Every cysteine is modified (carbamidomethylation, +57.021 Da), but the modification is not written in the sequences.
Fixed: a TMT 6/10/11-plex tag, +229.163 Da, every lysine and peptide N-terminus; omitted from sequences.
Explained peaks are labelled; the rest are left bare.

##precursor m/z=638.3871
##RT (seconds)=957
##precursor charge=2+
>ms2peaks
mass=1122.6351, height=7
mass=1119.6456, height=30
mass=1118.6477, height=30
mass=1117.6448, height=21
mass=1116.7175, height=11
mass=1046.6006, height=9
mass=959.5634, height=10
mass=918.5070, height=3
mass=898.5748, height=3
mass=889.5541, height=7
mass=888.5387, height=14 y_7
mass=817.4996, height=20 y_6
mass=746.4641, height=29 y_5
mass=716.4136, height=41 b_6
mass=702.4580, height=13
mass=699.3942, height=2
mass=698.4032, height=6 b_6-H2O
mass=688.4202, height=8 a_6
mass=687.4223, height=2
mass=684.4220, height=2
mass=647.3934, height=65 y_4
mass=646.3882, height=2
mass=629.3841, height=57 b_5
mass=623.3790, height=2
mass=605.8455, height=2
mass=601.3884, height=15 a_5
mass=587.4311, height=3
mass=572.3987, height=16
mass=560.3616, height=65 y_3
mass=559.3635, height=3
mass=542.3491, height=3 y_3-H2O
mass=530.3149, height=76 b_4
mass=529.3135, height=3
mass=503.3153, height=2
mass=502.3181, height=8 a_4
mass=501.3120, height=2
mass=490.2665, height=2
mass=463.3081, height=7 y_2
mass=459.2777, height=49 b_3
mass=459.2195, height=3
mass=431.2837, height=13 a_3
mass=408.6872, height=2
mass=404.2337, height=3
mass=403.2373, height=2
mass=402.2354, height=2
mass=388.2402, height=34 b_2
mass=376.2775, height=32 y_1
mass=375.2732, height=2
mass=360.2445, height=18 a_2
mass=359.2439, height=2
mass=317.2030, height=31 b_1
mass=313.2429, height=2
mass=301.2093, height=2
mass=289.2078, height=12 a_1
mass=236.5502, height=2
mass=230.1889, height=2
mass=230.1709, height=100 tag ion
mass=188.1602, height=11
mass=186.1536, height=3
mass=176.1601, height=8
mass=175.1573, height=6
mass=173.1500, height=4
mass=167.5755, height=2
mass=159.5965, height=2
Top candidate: SAAAVSPSK
Estimated probability: 0.99
Not ruled out: none close
Formula: C50[13C]8H100N12[15N]2O17
Error: -0.3 ppm
Explained intensity: 74%
Cleavages seen: 8 of 8
From protein: Reticulon-4 (RTN4, Q9NQC3)
Taxon: Homo sapiens
Specificity: one end was not made by the enzyme

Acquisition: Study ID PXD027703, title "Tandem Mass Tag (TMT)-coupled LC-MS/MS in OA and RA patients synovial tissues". Taxon: Homo sapiens. Quantitative proteomics comparing synovial tissue from rheumatoid arthritis and osteoarthritis patients undergoing joint replacement. Patient samples were pooled into three groups per disease, TMT-labelled, combined into one multiplex and fractionated by high pH reversed phase; each run is one fraction of the mixed sample. Sample details: run type: fraction series; material: synovial tissue; mixed groups: rheumatoid arthritis pools and osteoarthritis pools; extract: high pH reversed-phase peptide fraction. Proteolysis: trypsin. Which instrument and fragmentation? Q Exactive and HCD.